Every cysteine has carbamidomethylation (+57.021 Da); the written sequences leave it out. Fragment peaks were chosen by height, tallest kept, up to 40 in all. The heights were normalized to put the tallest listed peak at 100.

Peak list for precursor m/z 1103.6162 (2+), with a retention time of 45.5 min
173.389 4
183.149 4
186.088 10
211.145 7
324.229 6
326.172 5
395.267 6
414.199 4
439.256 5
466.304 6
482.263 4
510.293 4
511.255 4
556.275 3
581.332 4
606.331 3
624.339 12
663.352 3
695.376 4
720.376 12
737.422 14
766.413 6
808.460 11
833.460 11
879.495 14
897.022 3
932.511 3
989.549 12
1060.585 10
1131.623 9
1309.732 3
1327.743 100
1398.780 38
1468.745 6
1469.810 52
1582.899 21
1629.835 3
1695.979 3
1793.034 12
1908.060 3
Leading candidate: GQIDPIIAAPVAAGVLGGSMLGAK
Assignment confidence: 99%
Close rivals: none close
Elemental formula: C98H168N26O29S | Monoisotopic mass: 2205.2191 Da | From protein: Probable membrane transporter protein (FEAC_19270, A0A0D8FVP8) | Protein positions: 245-268 | Order not fixed by the main ion series: G1-Q2, P10-V11, G14-V15, S19-K24
Labelled peaks:
173.389 4 none
183.149 4 PI-CO internal
186.088 10 b2
211.145 7 PI internal
324.229 6 PII internal
326.172 5 IDP internal
395.267 6 PIIA internal
414.199 4 b4
439.256 5 IDPI internal
466.304 6 PIIAA internal
482.263 4 none
510.293 4 none
511.255 4 b5
556.275 3 none
581.332 4 none
606.331 3 y6
624.339 12 b6
663.352 3 y7
695.376 4 none
720.376 12 y8
737.422 14 b7
766.413 6 none
808.460 11 b8
833.460 11 y9
879.495 14 b9
897.022 3 y20^2
932.511 3 none
989.549 12 y11
1060.585 10 y12
1131.623 9 y13
1309.732 3 y15-H2O
1327.743 100 y15
1398.780 38 y16
1468.745 6 none
1469.810 52 y17
1582.899 21 y18
1629.835 3 none
1695.979 3 y19
1793.034 12 y20
1908.060 3 y21

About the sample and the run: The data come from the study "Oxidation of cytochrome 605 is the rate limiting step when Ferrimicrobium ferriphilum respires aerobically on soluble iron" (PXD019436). Sample source (organism): Ferrimicrobium acidiphilum DSM 19497. Experimental condition: run type: fraction series; strain: DSM 19497; material: cells; fraction: basic reverse phase fraction 04. The proteins were cleaved with trypsin. The mass spectrometer used was Orbitrap Fusion, with HCD as the fragmentation method.